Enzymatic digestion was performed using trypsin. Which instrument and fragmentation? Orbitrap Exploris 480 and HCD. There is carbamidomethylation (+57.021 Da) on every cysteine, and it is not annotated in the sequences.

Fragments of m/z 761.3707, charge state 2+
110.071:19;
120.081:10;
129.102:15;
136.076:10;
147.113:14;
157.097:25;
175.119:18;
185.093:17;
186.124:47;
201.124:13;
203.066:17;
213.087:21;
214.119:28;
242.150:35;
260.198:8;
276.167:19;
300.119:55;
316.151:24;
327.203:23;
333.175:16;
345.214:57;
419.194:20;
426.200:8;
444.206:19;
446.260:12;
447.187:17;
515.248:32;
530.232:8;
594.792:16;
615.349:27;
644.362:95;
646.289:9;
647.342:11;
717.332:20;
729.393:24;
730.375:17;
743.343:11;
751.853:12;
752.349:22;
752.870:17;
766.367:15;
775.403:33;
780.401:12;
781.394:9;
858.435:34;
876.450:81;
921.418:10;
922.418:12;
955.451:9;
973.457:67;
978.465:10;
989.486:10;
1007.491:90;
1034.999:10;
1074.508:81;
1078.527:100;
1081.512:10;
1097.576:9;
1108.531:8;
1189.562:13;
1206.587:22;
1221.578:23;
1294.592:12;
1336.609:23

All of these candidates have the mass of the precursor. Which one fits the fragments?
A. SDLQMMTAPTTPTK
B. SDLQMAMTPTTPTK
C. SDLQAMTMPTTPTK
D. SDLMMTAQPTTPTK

Which one? C, SDLQAMTMPTTPTK. b and y ions that find a matching peak: 9 for A, 11 for B, 14 for C and 8 for D.

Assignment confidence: 99%
Ions assigned: 147.113 = y(1) | 345.214 = y(3) | 446.260 = y(4) | 644.362 = y(6) | 775.403 = y(7) | 876.450 = y(8) | 1007.491 = y(9) | 1078.527 = y(10) | 1206.587 = y(11) | 203.066 = b(2) | 316.151 = b(3) | 444.206 = b(4) | 515.248 = b(5) | 646.289 = b(6) | 129.102 = y(1)-H2O | 327.203 = y(3)-H2O | 858.435 = y(8)-H2O | 989.486 = y(9)-H2O | 1189.562 = y(11)-NH3 | 594.792 = y(11)-H2O²⁺ | 426.200 = b(4)-H2O | 242.150 = internal LQ
Looks chimeric with: SPDFTNENPLETR [z=2] - 175.119 = y(1) | 185.093 = b(2) | 276.167 = y(2) | 300.119 = b(3) | 447.187 = b(4) | 615.349 = y(5) | 729.393 = y(6)